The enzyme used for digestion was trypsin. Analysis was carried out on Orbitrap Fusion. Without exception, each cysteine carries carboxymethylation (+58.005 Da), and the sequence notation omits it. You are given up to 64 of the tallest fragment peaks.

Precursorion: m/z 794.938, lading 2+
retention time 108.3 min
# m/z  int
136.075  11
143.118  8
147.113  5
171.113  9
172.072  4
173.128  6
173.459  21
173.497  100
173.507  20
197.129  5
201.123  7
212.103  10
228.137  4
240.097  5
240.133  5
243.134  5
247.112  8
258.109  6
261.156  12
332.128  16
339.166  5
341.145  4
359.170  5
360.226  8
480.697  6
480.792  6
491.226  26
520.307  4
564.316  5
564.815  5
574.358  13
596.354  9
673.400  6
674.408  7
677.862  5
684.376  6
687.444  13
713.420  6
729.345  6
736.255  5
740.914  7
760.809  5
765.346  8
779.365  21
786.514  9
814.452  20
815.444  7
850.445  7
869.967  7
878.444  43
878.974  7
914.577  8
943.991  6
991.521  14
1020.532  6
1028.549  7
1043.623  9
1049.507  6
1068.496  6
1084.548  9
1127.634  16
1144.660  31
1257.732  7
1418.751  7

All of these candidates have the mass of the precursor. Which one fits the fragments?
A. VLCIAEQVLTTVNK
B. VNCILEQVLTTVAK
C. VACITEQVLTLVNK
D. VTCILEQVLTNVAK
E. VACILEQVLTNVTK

Answer: C

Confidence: 0.99
Marked peaks: 147.11 = y1 | 261.16 = y2 | 360.23 = y3 | 574.36 = y5 | 687.44 = y6 | 786.51 = y7 | 914.58 = y8 | 1043.62 = y9 | 1144.66 = y10 | 1257.73 = y11 | 1418.75 = y12 | 171.11 = b2 | 332.13 = b3 | 1127.63 = y10-NH3 | 564.32 = y10-NH3²⁺ | 143.12 = a2 | 564.82 = y10-NH3²⁺ 13C